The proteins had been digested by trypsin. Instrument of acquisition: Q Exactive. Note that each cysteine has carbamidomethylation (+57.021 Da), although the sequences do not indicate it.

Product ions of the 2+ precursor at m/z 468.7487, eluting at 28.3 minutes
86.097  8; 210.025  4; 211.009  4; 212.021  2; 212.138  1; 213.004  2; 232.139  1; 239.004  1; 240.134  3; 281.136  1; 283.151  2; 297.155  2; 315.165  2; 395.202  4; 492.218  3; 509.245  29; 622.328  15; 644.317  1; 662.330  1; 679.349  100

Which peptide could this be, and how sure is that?
GSIGINYGR, very high

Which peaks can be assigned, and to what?
y2 (232.139), y3 (395.202), y4 (509.245), y5 (622.328), y6 (679.349), b4 (315.165), y4-NH3 (492.218), b3-H2O (240.134), b4-H2O (297.155), imm L/I (86.097)

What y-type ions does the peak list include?
y2, y3, y4, y5 and y6.

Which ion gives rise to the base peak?
The ion at m/z 679.349 is y6, corresponding to the last 6 residues (GINYGR), charge 1+.

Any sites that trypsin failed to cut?
No.

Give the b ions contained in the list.
b4.